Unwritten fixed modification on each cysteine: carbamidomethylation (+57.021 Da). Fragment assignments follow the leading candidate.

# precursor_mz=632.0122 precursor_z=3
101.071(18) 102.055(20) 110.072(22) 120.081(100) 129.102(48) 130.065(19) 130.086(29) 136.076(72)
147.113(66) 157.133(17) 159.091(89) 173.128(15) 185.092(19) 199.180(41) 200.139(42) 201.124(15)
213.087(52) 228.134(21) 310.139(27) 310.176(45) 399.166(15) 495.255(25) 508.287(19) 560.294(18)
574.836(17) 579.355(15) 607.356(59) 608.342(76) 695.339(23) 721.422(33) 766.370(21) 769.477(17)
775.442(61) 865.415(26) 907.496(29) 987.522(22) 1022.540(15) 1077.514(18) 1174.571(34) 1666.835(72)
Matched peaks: imm. H at 110.072, y1-H2O at 129.102, y1-NH3 at 130.086, imm. Y at 136.076, y1 at 147.113, imm. W at 159.091, int LS-CO at 173.128, int PD-CO at 185.092, a2 at 199.180, int IN-CO at 200.139, int LS at 201.124, int PD at 213.087, int IN at 228.134, y2 at 310.176, int PDW at 399.166, y4 at 495.255, b5 at 508.287, y9++ at 560.294, b6 at 607.356, y5 at 608.342, y6 at 721.422, b8 at 775.442, y7 at 907.496, b10 at 987.522, y8 at 1022.540
Likeliest peptide: LLSHGVPAPDWLINAYK
Confidence: 99%
Mods: none | Molecular formula: C90H136N22O23 | Backbone bonds with an ion: 10 of 16 | Source protein: Nuclear pore complex protein Nup160 (nup160, A0AB32TC69) | Position in protein: 1277-1293 | Taxon: Danio rerio | Observed mass: 1893.015 Da

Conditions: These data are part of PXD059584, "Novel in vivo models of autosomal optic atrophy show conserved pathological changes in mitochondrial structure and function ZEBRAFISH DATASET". Sample from Danio rerio. Sample details: material: larval heads. The proteins had been digested by trypsin. The instrument used was Q Exactive. Where isotope peaks gave a fragment's charge, it was converted to its singly charged m/z.